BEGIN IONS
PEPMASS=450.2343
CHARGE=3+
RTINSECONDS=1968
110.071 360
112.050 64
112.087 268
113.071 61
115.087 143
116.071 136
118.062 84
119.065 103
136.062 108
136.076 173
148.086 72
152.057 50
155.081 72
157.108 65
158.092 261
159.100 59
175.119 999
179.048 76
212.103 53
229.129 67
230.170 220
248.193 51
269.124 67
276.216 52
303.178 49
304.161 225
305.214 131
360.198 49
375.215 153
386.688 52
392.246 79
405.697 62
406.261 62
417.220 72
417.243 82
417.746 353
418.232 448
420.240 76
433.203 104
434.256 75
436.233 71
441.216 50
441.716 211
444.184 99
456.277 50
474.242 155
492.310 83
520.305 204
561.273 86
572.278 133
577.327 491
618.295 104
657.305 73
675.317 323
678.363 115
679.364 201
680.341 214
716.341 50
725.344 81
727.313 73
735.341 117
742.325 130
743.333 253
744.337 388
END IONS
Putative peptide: (tmtpro)-SGAGPGGSGGGGAR, 0.99
PTMs: a TMTpro tag on the N-terminus
Elemental formula: C47[13C]7H90N18[15N]2O20
Monoisotopic mass: 1347.6816 Da
Precursor mass error: -0.4 ppm
Explained intensity: 42%
Bond coverage: 11 of 13
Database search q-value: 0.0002
Source protein: Translation initiation factor eIF2B subunit epsilon (EIF2B5, Q13144)
Species: Homo sapiens
Measured neutral mass: 1347.681 Da
Order not fixed by the main ion series: G2-A3, G12-A13
Assignments:
112.087 → Imm-R-NH3
157.108 → y1-H2O+
158.092 → y1-NH3+
175.119 → y1+
212.103 → int(GPG)
229.129 → y2-NH3+
269.124 → int(GPGG)
303.178 → y3+
305.214 → tag ion
360.198 → y4+
386.688 → y10++
392.246 → b1+
417.220 → y5+
441.716 → y12-H2O++
474.242 → y6+
492.310 → a3+
520.305 → b3+
561.273 → y7+
577.327 → b4+
618.295 → y8+
657.305 → y9-H2O+
675.317 → y9+

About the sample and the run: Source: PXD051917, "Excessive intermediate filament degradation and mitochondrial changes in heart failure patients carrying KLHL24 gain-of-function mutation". Species sampled: Homo sapiens. Digest: trypsin. For these measurements the instrument was Orbitrap Exploris 480 and fragmentation was done by HCD.